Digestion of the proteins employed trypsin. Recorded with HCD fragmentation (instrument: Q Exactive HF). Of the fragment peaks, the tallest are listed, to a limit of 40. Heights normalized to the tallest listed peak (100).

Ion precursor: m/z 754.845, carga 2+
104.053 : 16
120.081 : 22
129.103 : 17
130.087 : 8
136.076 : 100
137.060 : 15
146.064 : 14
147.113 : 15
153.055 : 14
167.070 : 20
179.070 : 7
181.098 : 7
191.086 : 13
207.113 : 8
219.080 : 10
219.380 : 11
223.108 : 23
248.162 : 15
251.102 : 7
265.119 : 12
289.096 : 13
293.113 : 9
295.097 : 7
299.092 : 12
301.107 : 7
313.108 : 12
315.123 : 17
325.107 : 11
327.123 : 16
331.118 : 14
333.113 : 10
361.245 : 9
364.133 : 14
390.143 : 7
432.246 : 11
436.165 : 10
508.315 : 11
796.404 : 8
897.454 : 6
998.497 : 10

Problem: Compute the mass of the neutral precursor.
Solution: 1507.675 Da, from (m/z − 1.00728) × 2.

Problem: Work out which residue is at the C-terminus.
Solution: Lysine [K].

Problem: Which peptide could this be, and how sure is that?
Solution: MSYETTC(cam)QFLTK
Conf.: high

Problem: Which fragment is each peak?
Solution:
mz,ion
147.113,y1
248.162,y2
361.245,y3
508.315,y4
796.404,y6
897.454,y7
998.497,y8
219.080,b2
129.103,y1-H2O
130.087,y1-NH3
364.133,b3-H2O
191.086,a2
223.108,int(SY-CO)
251.102,int(SY)
265.119,int(YE-CO)
289.096,int(C(cam)Q)
293.113,int(YE)
390.143,int(TC(cam)Q)
436.165,int(C(cam)QF)
104.053,imm M
120.081,imm F
136.076,imm Y

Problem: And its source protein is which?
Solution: DNA-directed RNA polymerase I subunit RPA190 (RPA190, P10964), residues 1613 to 1624.

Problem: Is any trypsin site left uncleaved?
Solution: Zero.

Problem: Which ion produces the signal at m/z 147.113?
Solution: That peak, m/z 147.113, is y1: the last residue (K), charge 1+.